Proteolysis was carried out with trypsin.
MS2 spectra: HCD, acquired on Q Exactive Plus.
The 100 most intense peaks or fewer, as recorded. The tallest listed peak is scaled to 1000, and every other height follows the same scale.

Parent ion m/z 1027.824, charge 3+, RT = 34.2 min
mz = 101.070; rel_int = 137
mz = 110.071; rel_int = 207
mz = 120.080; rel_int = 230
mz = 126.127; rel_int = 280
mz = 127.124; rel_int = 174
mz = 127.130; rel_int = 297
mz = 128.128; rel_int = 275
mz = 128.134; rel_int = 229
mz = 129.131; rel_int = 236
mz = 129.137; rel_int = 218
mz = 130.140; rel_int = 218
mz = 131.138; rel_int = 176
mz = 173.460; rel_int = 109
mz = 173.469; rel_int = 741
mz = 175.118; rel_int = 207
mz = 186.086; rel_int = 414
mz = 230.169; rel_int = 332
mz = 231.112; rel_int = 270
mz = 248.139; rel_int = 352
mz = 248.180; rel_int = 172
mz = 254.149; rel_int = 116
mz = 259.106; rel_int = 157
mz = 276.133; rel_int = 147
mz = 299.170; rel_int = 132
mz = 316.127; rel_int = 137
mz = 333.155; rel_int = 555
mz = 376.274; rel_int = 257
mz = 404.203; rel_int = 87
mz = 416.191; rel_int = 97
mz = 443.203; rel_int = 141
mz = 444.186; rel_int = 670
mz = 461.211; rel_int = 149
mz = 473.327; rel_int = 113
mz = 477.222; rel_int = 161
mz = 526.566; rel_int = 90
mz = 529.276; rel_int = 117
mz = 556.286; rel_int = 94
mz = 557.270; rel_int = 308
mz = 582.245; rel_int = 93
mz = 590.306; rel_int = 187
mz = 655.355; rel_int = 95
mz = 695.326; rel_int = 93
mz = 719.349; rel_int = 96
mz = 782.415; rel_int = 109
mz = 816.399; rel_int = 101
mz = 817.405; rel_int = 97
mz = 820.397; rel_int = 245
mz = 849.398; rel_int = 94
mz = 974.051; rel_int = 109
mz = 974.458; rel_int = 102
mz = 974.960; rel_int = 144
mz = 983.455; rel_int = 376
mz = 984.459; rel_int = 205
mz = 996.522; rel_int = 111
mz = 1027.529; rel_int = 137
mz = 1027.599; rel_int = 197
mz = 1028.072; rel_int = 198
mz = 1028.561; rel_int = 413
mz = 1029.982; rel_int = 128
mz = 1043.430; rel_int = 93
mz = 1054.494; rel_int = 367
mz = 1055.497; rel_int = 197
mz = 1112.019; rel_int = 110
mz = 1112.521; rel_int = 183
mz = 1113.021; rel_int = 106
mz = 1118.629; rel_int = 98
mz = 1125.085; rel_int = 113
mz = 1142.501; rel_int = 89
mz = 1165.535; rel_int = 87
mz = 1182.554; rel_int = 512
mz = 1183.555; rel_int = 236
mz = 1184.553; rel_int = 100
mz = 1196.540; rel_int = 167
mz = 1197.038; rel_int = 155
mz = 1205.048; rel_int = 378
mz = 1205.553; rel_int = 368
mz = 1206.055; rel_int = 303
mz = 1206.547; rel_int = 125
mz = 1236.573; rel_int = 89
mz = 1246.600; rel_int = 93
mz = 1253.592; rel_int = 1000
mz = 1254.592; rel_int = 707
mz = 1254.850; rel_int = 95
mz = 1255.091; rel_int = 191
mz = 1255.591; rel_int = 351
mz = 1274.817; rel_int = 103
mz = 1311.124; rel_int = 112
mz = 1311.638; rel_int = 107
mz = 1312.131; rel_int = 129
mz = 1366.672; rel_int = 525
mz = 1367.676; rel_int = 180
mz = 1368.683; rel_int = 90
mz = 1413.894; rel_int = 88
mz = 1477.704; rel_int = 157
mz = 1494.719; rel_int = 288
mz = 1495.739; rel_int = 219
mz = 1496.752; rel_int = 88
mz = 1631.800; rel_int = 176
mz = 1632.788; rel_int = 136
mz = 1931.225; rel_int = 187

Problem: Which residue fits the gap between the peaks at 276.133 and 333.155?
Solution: Measured gap 57.022 versus residue mass 57.021: a match to glycine (G).

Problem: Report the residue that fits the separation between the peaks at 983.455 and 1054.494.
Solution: The interval measures 71.039 and matches alanine (A), residue mass 71.037.

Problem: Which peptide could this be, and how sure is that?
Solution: QFGQLVGEFQGMQHQIAQAYTEIC(+57.02)AAR (confidence 0.99)

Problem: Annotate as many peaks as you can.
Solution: 101.07 -> a1, 110.07 -> imm H, 120.08 -> imm F, 126.13 -> tag reporter, 127.12 -> tag reporter, 127.13 -> tag reporter, 128.13 -> tag reporter, 128.13 -> tag reporter, 129.13 -> tag reporter, 129.14 -> tag reporter, 130.14 -> tag reporter, 131.14 -> tag reporter, 175.12 -> y1, 186.09 -> int GQ, 248.14 -> a2, 259.11 -> b2-NH3, 276.13 -> b2, 299.17 -> int GQL, 316.13 -> b3-NH3, 333.16 -> b3, 443.20 -> b4-H2O, 444.19 -> b4-NH3, 461.21 -> b4, 477.22 -> y4, 556.29 -> b5-H2O, 557.27 -> b5-NH3, 590.31 -> y5, 655.36 -> b6-H2O, 719.35 -> y6, 816.40 -> y14++, 820.40 -> y7, 849.40 -> b15-H2O++, 974.46 -> y17++, 974.96 -> y17++ isotope, 983.46 -> y8, 984.46 -> y8 isotope, 1029.98 -> y18-NH3++, 1054.49 -> y9, 1055.50 -> y9 isotope, 1112.02 -> y19++, 1112.52 -> y19++ isotope, 1113.02 -> y19++ 2nd isotope, 1165.54 -> y10-NH3, 1182.55 -> y10, 1183.56 -> y10 isotope, 1184.55 -> y10 2nd isotope, 1196.54 -> y21-NH3++, 1197.04 -> y21-NH3++ isotope, 1205.05 -> y21++, 1205.55 -> y21++ isotope, 1206.06 -> y21++ 2nd isotope, 1206.55 -> y21++ 3rd isotope, 1236.57 -> y11-NH3, 1253.59 -> y11, 1254.59 -> y11 isotope, 1255.59 -> y11 2nd isotope, 1311.12 -> y23++, 1366.67 -> y12, 1367.68 -> y12 isotope, 1368.68 -> y12 2nd isotope, 1477.70 -> y13-NH3, 1494.72 -> y13, 1631.80 -> y14

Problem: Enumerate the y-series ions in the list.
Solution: y1, y4, y5, y6, y7, y8, y9, y10, y11, y12, y13, y14, y17, y19, y21 and y23.

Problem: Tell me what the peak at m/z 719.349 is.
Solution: At m/z 719.349 the ion is y6, which denotes the last 6 residues (EICAAR), charge 1+.

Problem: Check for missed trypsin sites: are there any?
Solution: No missed sites.

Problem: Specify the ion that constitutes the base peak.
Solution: m/z 1253.592 is assigned as y11, that is, the last 11 residues (AQAYTEICAAR), charge 1+.